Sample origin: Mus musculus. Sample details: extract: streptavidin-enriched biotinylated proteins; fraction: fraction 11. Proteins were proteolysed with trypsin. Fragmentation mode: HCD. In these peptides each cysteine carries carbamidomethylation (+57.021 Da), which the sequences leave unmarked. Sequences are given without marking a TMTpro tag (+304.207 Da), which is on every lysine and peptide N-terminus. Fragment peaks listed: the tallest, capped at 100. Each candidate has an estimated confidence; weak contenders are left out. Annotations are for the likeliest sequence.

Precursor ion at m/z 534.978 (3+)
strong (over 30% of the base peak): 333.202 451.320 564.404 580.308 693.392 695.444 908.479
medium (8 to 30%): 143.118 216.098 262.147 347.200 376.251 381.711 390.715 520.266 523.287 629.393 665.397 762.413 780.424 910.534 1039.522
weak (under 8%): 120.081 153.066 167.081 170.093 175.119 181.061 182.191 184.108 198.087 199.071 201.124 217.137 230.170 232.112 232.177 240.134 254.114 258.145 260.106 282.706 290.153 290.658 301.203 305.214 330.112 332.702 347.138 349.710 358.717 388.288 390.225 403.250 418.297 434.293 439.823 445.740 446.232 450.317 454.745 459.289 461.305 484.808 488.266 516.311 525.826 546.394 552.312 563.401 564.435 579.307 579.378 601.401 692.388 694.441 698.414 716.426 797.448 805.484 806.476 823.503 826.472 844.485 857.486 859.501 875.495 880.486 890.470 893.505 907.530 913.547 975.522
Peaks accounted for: 198.09 -> internal SQ-18, 201.12 -> internal IS, 216.10 -> internal SQ, 232.11 -> internal QM-28, 240.13 -> internal GIS-18, 258.15 -> internal GIS, 260.11 -> internal QM, 282.71 -> y2^2, 305.21 -> whole tag, 347.14 -> internal SQM, 376.25 -> b1, 434.29 -> y1-17, 451.32 -> y1, 459.29 -> b2-64, 516.31 -> b3-64, 523.29 -> b2, 546.39 -> y2-18, 552.31 -> a3, 564.40 -> y2, 580.31 -> b3, 629.39 -> b4-64, 665.40 -> a4, 693.39 -> b4, 695.44 -> y3, 716.43 -> b5-64, 762.41 -> b5-18, 780.42 -> b5, 806.48 -> y4-17, 823.50 -> y4, 844.49 -> b6-64, 880.49 -> a6, 890.47 -> b6-18, 893.51 -> y5-17, 908.48 -> b6, 910.53 -> y5, 975.52 -> b7-64, 1039.52 -> b7
Sequence: AM[Oxidation]GISQMLK
Reliability: confident
Close rivals: none close
Elemental formula: C57[13C]14H125N13[15N]4O19S2 | Calculated monoisotopic mass: 1601.9130 Da | Share of listed intensity explained: 70% | Bond coverage: 8 of 8 | From protein: Arginine--tRNA ligase, cytoplasmic (Rars1, Q9D0I9) | Species: Mus musculus | Neutral mass: 1601.912 Da | Peptide ends: one end was not made by the enzyme